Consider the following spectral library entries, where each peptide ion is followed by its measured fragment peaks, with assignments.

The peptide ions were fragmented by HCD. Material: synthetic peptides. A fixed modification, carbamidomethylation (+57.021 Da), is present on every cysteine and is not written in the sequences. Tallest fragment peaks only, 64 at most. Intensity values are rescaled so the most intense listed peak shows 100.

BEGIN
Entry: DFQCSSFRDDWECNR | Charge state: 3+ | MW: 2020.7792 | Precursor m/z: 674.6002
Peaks
• [101.071,7] "immonium Q"
• [120.081,17] "immonium F"
• [129.066,3]
• [129.102,2]
• [130.065,3]
• [133.043,2] "immonium C(cam)"
• [136.076,2]
• [159.091,4] "immonium W"
• [165.102,2]
• [175.087,6]
• [175.119,5] "y1"
• [190.087,3]
• [217.098,6]
• [235.108,87] "a2"
• [244.074,2]
• [245.093,4] "b2-18"
• [262.119,2]
• [263.102,15] "b2"
• [272.071,3]
• [272.135,2] "y2-17"
• [276.133,3] "int FQ"
• [280.129,4]
• [289.162,2] "y2"
• [294.144,2]
• [373.151,2] "b3-18"
• [391.161,6] "b3"
• [408.186,2]
• [432.162,2] "y3-17"
• [449.193,12] "y3"
• [489.690,2]
• [575.558,2]
• [575.736,6] "y8(2+)"
• [578.233,9] "y4"
• [581.231,21]
• [639.921,2]
• [640.265,2] "y9-18(2+)"
• [649.273,10] "y9(2+)"
• [684.280,2] "y10-17(2+)"
• [692.788,19] "y10(2+)"
• [708.294,3]
• [727.298,4] "y11-18(2+)"
• [727.797,5] "y11-17(2+)"
• [736.305,56] "y11(2+)"
• [753.299,2]
• [761.809,2]
• [764.314,24] "y5"
• [770.807,3]
• [807.316,6] "y12-18(2+)"
• [807.809,12] "y12-17(2+)"
• [808.802,2]
• [816.320,100] "y12(2+)"
• [862.830,3]
• [863.327,5]
• [868.327,7]
• [871.343,10] "y13-18(2+)"
• [871.837,52] "y13-17(2+)"
• [879.341,6] "y6"
• [880.349,60] "y13(2+)"
• [950.371,2]
• [958.875,11]
• [979.356,4]
• [994.373,5] "y7"
• [996.387,5]
• [1036.512,2]
END
Confidence: 99%

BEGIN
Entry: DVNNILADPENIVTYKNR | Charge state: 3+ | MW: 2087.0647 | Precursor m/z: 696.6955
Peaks
• [175.119,4] "y1"
• [184.072,4]
• [185.129,4] "int LA"
• [187.108,39] "a2"
• [199.108,3] "int PE-28"
• [199.181,4] "int IL-28"
• [200.139,7] "int NI-28"
• [201.098,5] "int NN-28"
• [212.067,6]
• [215.103,16] "b2"
• [227.103,7] "int PE"
• [227.175,5] "int IL"
• [228.134,6] "int NI"
• [229.093,28] "int NN"
• [237.091,5]
• [289.162,7] "y2"
• [297.156,4]
• [300.156,7] "int LAD"
• [311.135,3] "b3-18"
• [325.151,5]
• [329.145,11] "b3"
• [339.129,3]
• [341.146,12] "int PEN"
• [342.132,3] "int DPE"
• [342.178,13] "int NNI"
• [356.157,4]
• [398.167,8]
• [410.240,3]
• [415.194,4] "a4"
• [417.257,7] "y3"
• [424.220,3]
• [426.163,10] "b4-17"
• [426.235,4]
• [443.189,23] "b4"
• [454.229,8] "int PENI"
• [456.174,4] "int DPEN"
• [494.225,4]
• [504.286,6] "y8(2+)"
• [511.252,8]
• [528.280,5] "a5"
• [539.245,6] "b5-17"
• [556.273,16] "b5"
• [568.807,3] "y9(2+)"
• [569.262,3]
• [580.320,10] "y4"
• [599.819,3]
• [608.326,4] "y10-18(2+)"
• [608.822,9] "y10-17(2+)"
• [617.333,100] "y10(2+)"
• [640.293,5]
• [666.335,3] "y11-17(2+)"
• [674.847,20] "y11(2+)"
• [681.368,27] "y5"
• [710.365,21] "y12(2+)"
• [758.395,3] "y13-17(2+)"
• [766.907,33] "y13(2+)"
• [780.437,32] "y6"
• [823.451,4] "y14(2+)"
• [893.521,8] "y7"
• [1007.563,10] "y8"
• [1136.605,3] "y9"
• [1233.660,19] "y10"
• [1348.687,5] "y11"
• [1419.721,4] "y12"
END
Confidence: 99%

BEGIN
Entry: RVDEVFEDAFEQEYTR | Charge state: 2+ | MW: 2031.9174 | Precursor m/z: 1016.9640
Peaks
• [120.080,8] "immonium F"
• [174.126,6]
• [175.118,26] "y1"
• [262.457,7]
• [274.693,7]
• [319.865,7]
• [335.305,6]
• [349.171,11]
• [354.173,10] "b3-17"
• [371.203,57] "b3"
• [377.730,7]
• [408.142,14]
• [422.207,9] "y3-17"
• [439.230,17] "y3"
• [450.155,7]
• [500.249,11] "b4"
• [528.217,7]
• [541.109,6]
• [555.204,11]
• [556.210,17]
• [561.248,8]
• [581.979,6]
• [609.320,7]
• [610.329,8]
• [669.292,8] "b11(2+)"
• [696.330,24] "y5"
• [702.517,6]
• [834.149,7]
• [875.425,14] "b7"
• [884.203,6]
• [938.134,6]
• [972.438,9] "y7"
• [973.435,10] "b8-17"
• [990.451,58] "b8"
• [994.961,19]
• [995.944,12]
• [999.448,18]
• [1007.960,13] "parent-18(2+)"
• [1008.454,100] "parent-17(2+)"
• [1043.476,71] "y8"
• [1045.492,9]
• [1061.497,12] "b9"
• [1158.506,7] "y9"
• [1203.504,8]
• [1208.576,8] "b10"
• [1212.006,6]
• [1279.067,7]
• [1309.602,7] "a11"
• [1337.604,11] "b11"
• [1338.616,13] "b11 iso1"
• [1414.732,7]
• [1434.633,7] "y11"
• [1435.608,9]
• [1533.694,7] "y12"
• [1537.096,7]
• [1551.163,6]
• [1594.730,7] "b13"
• [1595.683,10]
• [1662.721,15] "y13"
• [1663.737,25] "y13 iso1"
• [1728.046,7]
• [1772.761,7]
• [1778.693,7]
• [1933.021,6]
END
Confidence: 99%